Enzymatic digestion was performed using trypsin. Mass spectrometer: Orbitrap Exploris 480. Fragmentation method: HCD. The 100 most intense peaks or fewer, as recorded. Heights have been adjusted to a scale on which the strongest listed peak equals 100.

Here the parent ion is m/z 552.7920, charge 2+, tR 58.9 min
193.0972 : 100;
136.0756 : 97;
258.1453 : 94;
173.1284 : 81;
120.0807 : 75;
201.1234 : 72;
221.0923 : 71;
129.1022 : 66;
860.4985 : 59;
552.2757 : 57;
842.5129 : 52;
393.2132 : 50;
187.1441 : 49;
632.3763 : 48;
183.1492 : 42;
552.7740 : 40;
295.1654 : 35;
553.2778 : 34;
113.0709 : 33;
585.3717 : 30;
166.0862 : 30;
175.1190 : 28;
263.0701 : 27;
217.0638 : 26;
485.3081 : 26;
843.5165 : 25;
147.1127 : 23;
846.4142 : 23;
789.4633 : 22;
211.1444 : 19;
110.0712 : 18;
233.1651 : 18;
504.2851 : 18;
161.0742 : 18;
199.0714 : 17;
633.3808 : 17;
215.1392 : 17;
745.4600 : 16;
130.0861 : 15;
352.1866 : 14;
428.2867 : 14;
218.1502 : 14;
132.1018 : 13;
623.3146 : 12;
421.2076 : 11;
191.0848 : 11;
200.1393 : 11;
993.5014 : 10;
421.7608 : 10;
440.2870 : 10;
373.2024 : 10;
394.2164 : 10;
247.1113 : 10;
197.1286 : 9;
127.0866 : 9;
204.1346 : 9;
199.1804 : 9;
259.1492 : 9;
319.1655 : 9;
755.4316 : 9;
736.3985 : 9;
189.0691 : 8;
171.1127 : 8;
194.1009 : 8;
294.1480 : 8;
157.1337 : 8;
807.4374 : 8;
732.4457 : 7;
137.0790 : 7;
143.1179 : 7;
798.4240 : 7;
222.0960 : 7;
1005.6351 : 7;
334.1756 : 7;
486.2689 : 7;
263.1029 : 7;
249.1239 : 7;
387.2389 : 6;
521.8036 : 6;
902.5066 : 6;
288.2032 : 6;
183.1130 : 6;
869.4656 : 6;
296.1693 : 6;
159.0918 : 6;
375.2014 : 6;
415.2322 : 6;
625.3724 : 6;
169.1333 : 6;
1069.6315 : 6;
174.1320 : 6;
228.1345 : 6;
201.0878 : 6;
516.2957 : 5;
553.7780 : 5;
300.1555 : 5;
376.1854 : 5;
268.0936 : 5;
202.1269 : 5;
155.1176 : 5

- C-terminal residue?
  Lysine, written K.

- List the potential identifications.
  M[Oxidation]DPIFGPIAK
Certainty: near certain, 99%

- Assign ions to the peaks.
  120.0807	imm F
129.1022	y1-H2O
130.0861	y1-NH3
147.1127	y1
199.0714	b2-CH4SO
200.1393	y2-H2O
201.1234	y2-NH3
202.1269	y2-NH3 M+1
218.1502	y2
263.0701	b2
415.2322	PIFG internal
421.7608	y8(2+)
428.2867	y4
485.3081	y5
625.3724	PIFGPI internal
632.3763	y6
633.3808	y6 M+1
745.4600	y7
842.5129	y8
843.5165	y8 M+1

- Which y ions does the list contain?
  y1, y2, y4, y5, y6, y7 and y8.